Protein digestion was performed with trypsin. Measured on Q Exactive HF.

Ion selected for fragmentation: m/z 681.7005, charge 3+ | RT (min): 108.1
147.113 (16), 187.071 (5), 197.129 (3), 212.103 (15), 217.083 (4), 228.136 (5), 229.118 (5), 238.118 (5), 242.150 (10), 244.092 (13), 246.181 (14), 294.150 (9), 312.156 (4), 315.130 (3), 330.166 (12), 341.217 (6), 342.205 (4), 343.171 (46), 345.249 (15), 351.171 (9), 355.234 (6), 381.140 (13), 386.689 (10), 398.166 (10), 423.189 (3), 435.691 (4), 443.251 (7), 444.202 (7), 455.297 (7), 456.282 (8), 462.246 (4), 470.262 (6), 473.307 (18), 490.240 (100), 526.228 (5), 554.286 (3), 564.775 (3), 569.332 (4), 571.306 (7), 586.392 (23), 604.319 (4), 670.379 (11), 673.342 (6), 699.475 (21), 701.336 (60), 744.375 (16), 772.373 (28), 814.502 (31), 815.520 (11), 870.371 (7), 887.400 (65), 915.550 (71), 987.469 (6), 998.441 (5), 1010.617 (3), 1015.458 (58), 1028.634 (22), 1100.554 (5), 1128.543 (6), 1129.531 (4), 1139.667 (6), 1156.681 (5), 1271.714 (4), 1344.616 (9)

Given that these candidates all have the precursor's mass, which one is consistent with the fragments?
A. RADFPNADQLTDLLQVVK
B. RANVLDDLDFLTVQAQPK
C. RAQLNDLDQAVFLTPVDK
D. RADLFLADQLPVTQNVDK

RADFPNADQLTDLLQVVK, candidate A.

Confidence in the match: secure
Assignments:
| m/z | ion |
|---|---|
| 490.24 | b4 |
| 915.55 | y8 |
| 887.40 | b8 |
| 701.34 | b6 |
| 1015.46 | b9 |
| 343.17 | b3 |
| 814.50 | y7 |
| 772.37 | b7 |
| 586.39 | y5 |
| 1028.63 | y9 |
| 699.48 | y6 |
| 473.31 | y4 |
| 744.38 | a7 |
| 147.11 | y1 |
| 345.25 | y3 |
| 212.10 | int PN |
| 246.18 | y2 |
| 244.09 | int DQ |
| 330.17 | int LTD |
| 242.15 | int QL |
| 398.17 | int PNAD |
| 386.69 | b7++ |
| 294.15 | b5++ |
| 351.17 | b6++ |
| 1344.62 | b12 |
| 456.28 | y4-NH3 |
| 443.25 | int LTDL |
| 870.37 | b8-NH3 |
| 444.20 | b8++ |
| 455.30 | y4-H2O |
| 1128.54 | b10 |
| 673.34 | a6 |
| 1139.67 | y10-NH3 |
| 355.23 | int LLQ |
| 987.47 | a9 |
| 341.22 | int LQV |
| 470.26 | int DLLQ |
| 1100.55 | a10 |
| 229.12 | int DL |
| 187.07 | int AD |
| 228.14 | int QV |
| 1156.68 | y10 |
| 526.23 | int PNADQ |
| 435.69 | b8-NH3++ |
| 462.25 | a4 |
| 312.16 | int LTD-H2O |
| 217.08 | int TD |
| 1271.71 | y11 |
| 1010.62 | y9-H2O |
| 564.78 | b10++ |
| 315.13 | int ADQ |